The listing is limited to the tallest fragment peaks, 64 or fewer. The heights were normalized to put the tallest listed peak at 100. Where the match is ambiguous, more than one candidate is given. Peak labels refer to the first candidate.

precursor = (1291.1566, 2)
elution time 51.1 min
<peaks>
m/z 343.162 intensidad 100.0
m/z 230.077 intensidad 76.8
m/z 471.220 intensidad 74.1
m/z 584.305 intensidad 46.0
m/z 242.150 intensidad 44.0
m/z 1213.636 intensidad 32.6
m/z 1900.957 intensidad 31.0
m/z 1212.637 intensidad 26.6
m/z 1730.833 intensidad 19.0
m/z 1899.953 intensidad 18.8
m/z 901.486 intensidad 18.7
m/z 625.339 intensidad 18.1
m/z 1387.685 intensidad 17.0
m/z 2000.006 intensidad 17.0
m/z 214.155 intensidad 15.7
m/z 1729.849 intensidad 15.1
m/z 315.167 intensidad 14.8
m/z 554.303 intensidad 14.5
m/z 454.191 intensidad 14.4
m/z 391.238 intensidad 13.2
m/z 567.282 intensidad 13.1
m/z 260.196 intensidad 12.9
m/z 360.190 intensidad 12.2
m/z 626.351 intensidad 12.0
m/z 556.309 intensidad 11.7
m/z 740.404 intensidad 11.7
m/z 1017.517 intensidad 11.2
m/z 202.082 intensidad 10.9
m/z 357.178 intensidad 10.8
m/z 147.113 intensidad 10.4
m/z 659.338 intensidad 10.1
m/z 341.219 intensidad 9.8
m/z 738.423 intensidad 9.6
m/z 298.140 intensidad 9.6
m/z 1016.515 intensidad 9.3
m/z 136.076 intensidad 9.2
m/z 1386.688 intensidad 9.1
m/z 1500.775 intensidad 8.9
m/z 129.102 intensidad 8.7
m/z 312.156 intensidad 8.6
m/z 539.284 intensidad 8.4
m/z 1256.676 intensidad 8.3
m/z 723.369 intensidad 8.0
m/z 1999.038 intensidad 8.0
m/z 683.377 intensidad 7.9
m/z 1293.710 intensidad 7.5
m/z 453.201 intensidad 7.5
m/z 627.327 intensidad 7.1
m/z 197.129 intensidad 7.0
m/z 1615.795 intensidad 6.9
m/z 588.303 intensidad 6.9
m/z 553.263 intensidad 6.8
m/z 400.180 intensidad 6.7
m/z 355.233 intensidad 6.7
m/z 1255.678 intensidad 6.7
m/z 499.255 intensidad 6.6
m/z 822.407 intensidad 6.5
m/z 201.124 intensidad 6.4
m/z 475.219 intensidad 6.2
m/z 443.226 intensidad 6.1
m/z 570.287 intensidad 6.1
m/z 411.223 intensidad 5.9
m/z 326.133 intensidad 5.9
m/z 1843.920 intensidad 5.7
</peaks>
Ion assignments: 147.11 -> y1, 260.20 -> y2, 391.24 -> y3, 554.30 -> y4, 625.34 -> y5, 738.42 -> y6, 901.49 -> y7, 1016.52 -> y8, 1212.64 -> y10, 1386.69 -> y11, 230.08 -> b2, 343.16 -> b3, 471.22 -> b4, 584.31 -> b5, 683.38 -> b6, 129.10 -> y1-H2O, 326.13 -> b3-NH3, 454.19 -> b4-NH3, 567.28 -> b5-NH3, 723.37 -> b7-NH3, 202.08 -> a2, 315.17 -> a3, 443.23 -> a4, 556.31 -> a5, 197.13 -> internal PV, 214.16 -> internal IQ-CO, 242.15 -> internal IQ, 312.16 -> internal PVD, 341.22 -> internal QIV, 355.23 -> internal IQI, 357.18 -> internal DIQ, 400.18 -> internal GIND, 475.22 -> internal PVDY, 588.30 -> internal PVDYL, 659.34 -> internal PVDYLA, 136.08 -> imm Y, 1017.52 -> y8 iso1, 1213.64 -> y10 iso1
Best match: NDIQIVGINDLC(+71.04)PVDYLAYMLK
Match probability: 0.90
Modified residues: propionamide on C12; Formula: C116H185N27O35S2; Share of listed intensity explained: 72%; Observed mass: 2580.299 Da

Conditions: For digestion, trypsin was used. Which instrument and fragmentation? Q Exactive HF and HCD.